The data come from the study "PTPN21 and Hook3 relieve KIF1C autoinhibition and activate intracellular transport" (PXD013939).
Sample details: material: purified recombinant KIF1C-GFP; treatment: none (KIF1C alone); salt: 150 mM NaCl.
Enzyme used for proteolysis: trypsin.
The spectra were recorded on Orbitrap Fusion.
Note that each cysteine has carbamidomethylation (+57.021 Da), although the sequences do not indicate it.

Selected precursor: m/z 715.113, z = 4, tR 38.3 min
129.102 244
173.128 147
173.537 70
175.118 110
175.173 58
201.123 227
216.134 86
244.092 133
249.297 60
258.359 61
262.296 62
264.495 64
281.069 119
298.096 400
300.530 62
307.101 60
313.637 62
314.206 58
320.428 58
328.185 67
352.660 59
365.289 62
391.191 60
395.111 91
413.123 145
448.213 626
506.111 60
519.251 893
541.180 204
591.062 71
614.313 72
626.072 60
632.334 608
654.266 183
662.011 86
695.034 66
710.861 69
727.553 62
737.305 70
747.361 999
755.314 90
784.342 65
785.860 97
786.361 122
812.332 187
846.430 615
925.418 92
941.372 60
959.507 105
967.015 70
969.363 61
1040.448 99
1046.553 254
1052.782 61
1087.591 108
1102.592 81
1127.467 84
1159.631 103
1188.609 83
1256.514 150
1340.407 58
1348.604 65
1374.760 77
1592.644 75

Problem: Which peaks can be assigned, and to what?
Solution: 175.118 (y1 +R) | 391.191 (y3 +SE) | 448.213 (y4 +G) | 519.251 (y5 +A) | 632.334 (y6 +L) | 747.361 (y7 +D) | 846.430 (y8 +V) | 959.507 (y9 +L) | 1046.553 (y10 +S) | 1159.631 (y11 +I) | 1374.760 (y13 +SK) | 967.015 (y18 2+) | 1102.592 (y21 2+ +TGL) | 298.096 (b2 +CH) | 413.123 (b3 +D) | 541.180 (b4 +Q) | 654.266 (b5 +L) | 755.314 (b6 +T) | 812.332 (b7 +G) | 925.418 (b8 +L) | 1040.448 (b9 +D) | 1127.467 (b10 +S) | 1256.514 (b11 +E) | 785.860 (b14 2+ +KVS) | 395.111 (b3-H2O) | 737.305 (b6-H2O) | 784.342 (a7) | 710.861 (parent-NH3 4+) | 173.128 (internal IS-CO) | 201.123 (internal IS) | 216.134 (internal SK) | 244.092 (internal DQ) | 314.206 (internal ISL) | 328.185 (internal LVD) | 786.361 (b14 2+ isotope)

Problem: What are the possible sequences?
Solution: CHDQLTGLDSEKVSKISLVDLAGSER
Estimated confidence: 0.99
Not ruled out: -

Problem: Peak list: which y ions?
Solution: y1, y3, y4, y5, y6, y7, y8, y9, y10, y11, y13, y18 and y21.

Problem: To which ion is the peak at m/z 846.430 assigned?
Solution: The ion y8 accounts for m/z 846.430: the last 8 residues (VDLAGSER), charge 1+.

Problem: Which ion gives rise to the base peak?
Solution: The peak at m/z 747.361 comes from y7, that is, the last 7 residues (DLAGSER), charge 1+.

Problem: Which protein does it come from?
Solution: Kinesin-like protein KIF1C (KIF1C, O43896), residues 229 to 254.